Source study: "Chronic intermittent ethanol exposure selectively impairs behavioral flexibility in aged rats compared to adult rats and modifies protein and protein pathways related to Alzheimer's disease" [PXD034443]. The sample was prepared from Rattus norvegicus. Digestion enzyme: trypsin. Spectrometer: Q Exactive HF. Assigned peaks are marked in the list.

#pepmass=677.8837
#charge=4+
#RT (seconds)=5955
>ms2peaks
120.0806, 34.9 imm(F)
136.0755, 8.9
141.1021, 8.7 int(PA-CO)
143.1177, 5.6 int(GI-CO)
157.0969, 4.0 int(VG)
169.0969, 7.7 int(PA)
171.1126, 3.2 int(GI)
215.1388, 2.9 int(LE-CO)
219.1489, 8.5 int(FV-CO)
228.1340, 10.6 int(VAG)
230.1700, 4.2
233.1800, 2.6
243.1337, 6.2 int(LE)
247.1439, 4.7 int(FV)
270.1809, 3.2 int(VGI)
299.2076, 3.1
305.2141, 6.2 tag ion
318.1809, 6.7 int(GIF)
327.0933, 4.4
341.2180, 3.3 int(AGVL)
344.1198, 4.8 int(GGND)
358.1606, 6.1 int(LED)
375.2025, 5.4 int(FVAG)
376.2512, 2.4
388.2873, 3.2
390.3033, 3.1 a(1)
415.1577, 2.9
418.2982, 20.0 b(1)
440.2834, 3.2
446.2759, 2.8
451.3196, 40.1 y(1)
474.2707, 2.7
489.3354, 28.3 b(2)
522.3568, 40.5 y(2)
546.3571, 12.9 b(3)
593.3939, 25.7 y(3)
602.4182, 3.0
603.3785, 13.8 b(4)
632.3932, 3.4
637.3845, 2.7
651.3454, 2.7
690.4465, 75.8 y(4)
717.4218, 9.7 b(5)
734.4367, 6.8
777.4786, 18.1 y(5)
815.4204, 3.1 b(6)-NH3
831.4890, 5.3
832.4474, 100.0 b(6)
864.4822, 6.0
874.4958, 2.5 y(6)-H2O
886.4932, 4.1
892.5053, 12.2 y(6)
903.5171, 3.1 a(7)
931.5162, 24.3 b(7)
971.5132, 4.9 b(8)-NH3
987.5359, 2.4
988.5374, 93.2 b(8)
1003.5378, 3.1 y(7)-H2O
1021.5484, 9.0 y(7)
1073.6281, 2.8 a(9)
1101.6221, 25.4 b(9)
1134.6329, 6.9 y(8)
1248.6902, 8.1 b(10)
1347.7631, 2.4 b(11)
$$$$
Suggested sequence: (tmtpro)-LAGGNDVGIFVAGVLEDSPAAK(tmtpro)
Chance of being right: 0.99
PTMs: a TMTpro tag on the N-terminus and a TMTpro tag on K22
Chemical formula: C109[13C]14H200N26[15N]4O37
Theoretical neutral mass: 2707.5042 Da
Error: +0.6 ppm
Bonds covered: 19 of 21
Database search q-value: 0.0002
Order not shown by the fragments: A12-V14